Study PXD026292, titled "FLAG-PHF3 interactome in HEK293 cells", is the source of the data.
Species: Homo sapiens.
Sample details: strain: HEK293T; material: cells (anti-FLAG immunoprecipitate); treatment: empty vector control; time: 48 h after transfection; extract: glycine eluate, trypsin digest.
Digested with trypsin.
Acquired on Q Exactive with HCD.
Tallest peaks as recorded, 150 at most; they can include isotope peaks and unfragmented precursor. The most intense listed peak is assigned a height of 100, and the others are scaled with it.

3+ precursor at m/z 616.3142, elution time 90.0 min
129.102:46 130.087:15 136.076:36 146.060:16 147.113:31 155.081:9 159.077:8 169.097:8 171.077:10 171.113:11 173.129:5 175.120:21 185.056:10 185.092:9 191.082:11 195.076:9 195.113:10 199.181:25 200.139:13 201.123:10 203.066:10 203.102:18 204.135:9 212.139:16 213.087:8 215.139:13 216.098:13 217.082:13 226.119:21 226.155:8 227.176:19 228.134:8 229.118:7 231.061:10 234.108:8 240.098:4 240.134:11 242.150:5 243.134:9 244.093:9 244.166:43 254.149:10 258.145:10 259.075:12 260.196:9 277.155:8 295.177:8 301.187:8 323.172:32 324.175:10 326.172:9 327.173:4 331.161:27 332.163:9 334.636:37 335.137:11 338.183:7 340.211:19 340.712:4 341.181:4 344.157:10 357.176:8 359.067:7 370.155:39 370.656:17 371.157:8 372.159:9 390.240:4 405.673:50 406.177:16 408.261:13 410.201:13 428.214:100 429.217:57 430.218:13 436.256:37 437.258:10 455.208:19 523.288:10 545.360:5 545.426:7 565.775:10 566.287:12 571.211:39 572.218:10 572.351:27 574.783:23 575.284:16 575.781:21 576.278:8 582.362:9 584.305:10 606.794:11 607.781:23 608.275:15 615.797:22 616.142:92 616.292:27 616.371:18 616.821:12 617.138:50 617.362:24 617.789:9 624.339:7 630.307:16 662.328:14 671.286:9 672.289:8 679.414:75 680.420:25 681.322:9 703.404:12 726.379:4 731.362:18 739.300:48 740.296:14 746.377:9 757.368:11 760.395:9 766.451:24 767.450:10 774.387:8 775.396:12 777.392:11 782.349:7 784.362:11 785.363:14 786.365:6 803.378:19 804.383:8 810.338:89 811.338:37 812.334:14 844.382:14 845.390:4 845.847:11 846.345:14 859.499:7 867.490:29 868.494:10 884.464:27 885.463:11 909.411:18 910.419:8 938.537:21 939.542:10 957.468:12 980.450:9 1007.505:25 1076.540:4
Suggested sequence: HGGVC[Methylthio]APAAVATSPPGAIPK
How sure: 0.99
PTMs: methylthio (MMTS) blocking on C5 | Formula: C80H131N23O23S2 | Mass error: -1.2 ppm | Share of listed intensity explained: 39% | Bonds covered: 11 of 19 | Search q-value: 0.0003 | Protein match: Transforming acidic coiled-coil-containing protein 3 (TACC3, Q9Y6A5) | Location: 238-257 | Organism: Homo sapiens | Neutral mass: 1845.921 Da | Order taken from the database: H1-A6, P15-I18
Fragment matches:
| m/z | ion |
|---|---|
| 129.102 | y1-H2O |
| 130.087 | y1-NH3 |
| 147.113 | y1 |
| 226.119 | internal-PGA |
| 226.155 | y2-H2O |
| 240.134 | internal-APA |
| 242.150 | internal-AAV |
| 244.166 | y2 |
| 323.172 | internal-PPGA |
| 324.175 | internal-PPGA 13C |
| 334.636 | b7++ |
| 335.137 | b7++ 13C |
| 340.211 | y7++ |
| 340.712 | y7++ 13C |
| 357.176 | internal-ATSP |
| 370.155 | b8++ |
| 370.656 | b8++ 13C |
| 371.157 | b8++ 13C2 |
| 405.673 | b9++ |
| 406.177 | b9++ 13C |
| 436.256 | internal-PPGAI |
| 437.258 | internal-PPGAI 13C |
| 455.208 | b10++ |
| 571.211 | b6 |
| 572.218 | b6 13C |
| 582.362 | y6 |
| 679.414 | y7 |
| 680.420 | y7 13C |
| 739.300 | b8 |
| 766.451 | y8 |
| 767.450 | y8 13C |
| 782.349 | a9 |
| 810.338 | b9 |
| 811.338 | b9 13C |
| 812.334 | b9 13C2 |
| 867.490 | y9 |
| 868.494 | y9 13C |
| 909.411 | b10 |
| 910.419 | b10 13C |
| 938.537 | y10 |
| 939.542 | y10 13C |
| 980.450 | b11 |